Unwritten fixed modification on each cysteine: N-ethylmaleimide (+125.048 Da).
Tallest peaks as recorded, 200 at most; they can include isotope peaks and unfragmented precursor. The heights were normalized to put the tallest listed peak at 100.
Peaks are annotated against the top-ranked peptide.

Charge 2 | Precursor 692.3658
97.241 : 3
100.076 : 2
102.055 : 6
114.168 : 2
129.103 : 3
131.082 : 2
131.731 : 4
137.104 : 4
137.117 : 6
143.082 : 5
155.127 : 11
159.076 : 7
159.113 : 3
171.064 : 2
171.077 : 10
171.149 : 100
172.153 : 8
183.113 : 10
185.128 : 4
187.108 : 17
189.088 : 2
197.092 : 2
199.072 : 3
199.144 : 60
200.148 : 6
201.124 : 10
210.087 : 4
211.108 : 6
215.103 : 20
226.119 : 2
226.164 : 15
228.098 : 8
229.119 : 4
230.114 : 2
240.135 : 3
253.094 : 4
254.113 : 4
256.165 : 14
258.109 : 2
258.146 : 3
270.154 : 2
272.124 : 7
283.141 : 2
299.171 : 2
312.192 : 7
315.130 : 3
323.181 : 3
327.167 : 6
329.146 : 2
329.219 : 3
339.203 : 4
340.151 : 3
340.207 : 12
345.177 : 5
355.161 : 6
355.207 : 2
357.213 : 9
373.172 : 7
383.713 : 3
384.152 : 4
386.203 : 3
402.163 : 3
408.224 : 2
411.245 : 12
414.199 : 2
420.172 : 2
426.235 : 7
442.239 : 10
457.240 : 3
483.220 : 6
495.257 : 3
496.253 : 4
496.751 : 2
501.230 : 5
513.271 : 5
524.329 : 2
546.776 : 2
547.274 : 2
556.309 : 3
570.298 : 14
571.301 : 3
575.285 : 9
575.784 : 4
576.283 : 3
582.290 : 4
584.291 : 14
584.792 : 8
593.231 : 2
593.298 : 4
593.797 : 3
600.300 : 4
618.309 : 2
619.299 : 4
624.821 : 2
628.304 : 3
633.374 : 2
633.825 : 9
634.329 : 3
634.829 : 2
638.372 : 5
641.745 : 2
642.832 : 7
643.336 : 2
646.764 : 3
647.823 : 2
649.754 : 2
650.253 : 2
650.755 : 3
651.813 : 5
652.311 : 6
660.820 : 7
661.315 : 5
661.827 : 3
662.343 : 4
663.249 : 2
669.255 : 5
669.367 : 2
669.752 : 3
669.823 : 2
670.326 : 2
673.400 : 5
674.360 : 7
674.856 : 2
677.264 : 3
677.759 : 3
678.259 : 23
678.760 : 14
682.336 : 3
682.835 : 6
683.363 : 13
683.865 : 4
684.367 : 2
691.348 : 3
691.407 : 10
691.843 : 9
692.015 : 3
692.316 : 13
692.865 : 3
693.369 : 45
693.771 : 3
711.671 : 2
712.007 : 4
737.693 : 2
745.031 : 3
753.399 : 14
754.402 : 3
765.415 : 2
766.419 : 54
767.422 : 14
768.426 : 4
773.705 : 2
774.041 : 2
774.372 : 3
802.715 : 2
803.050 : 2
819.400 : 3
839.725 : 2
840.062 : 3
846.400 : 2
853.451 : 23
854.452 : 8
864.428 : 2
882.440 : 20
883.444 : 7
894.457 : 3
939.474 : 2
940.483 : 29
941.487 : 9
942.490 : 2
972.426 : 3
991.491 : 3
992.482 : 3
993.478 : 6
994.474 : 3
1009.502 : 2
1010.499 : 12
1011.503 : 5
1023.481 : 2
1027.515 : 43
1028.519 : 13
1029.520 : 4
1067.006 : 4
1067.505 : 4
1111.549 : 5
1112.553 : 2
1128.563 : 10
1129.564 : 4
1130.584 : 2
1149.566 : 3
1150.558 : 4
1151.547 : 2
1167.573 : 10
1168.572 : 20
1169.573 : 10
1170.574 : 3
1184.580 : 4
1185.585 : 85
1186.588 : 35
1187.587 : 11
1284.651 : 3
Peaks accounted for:
- 155.127: y_1 +K[Label:13C(6)15N(2)]
- 226.164: y_2 +A
- 355.207: y_3 +E
- 442.239: y_4 +S
- 513.271: y_5 +A
- 570.298: y_6 +G
- 669.367: y_7 +V
- 766.419: y_8 +P
- 383.713: y_8²⁺
- 853.451: y_9 +S
- 940.483: y_10 +S
- 1027.515: y_11 +S
- 1128.563: y_12 +T
- 1185.585: y_13 +G
- 593.298: y_13²⁺
- 1284.651: y_14 +V
- 642.832: y_14²⁺
- 199.144: b_2 +VV
- 256.165: b_3 +G
- 357.213: b_4 +T
- 618.309: b_7 +SSS
- 137.117: y_1-H2O
- 496.253: y_5-NH3
- 1009.502: y_11-H2O
- 1167.573: y_13-H2O
- 584.291: y_13-H2O²⁺
- 633.825: y_14-H2O²⁺
- 339.203: b_4-H2O
- 426.235: b_5-H2O
- 600.300: b_7-H2O
- 171.149: a_2
- 329.219: a_4
- 683.363: prec-H2O²⁺
- 131.082: internal GT-CO
- 159.076: internal GT
- 171.077: internal TS-H2O
- 189.088: internal TS
- 240.135: internal VGT-H2O
- 254.113: internal SSP-H2O
- 258.146: internal VGT
- 272.124: internal SSP
- 345.177: internal VGTS
- 102.055: Imm-E
- 172.153: a_2+i
- 200.148: b_2+i
- 571.301: y_6+i
- 584.792: y_13-H2O²⁺+i
- 593.797: y_13²⁺+i
- 634.329: y_14-H2O²⁺+i
- 634.829: y_14-H2O²⁺+2i
- 643.336: y_14²⁺+i
- 683.865: prec-H2O²⁺+i
- 684.367: prec-H2O²⁺+2i
- 767.422: y_8+i
- 768.426: y_8+2i
- 854.452: y_9+i
- 941.487: y_10+i
- 942.490: y_10+2i
- 1028.519: y_11+i
- 1029.520: y_11+2i
- 1129.564: y_12+i
- 1186.588: y_13+i
- 1187.587: y_13+2i
Assignment: VVGTSSSPVGASEAK[Label:13C(6)15N(2)]
How sure: confident, 99%
Molecular formula: C51[13C]6H98N14[15N]2O23; Theoretical neutral mass: 1382.7133 Da; Error: +2.7 ppm; Explained intensity: 53%; Bonds covered: 14 of 14; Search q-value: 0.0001; From protein: Probable ATP-dependent RNA helicase DDX56 (Ddx56, Q9VRI0); Species: Drosophila melanogaster; Precursor neutral mass: 1382.717 Da; Residues whose order the peaks leave open: none

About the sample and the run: The sample comes from Drosophila melanogaster. Conditions of this sample: strain: S2R+; material: cells; silac mix: Hakai knockdown (heavy) vs lacZ control knockdown (light), forward. The protease here was trypsin. Measured on Q Exactive Plus (HCD).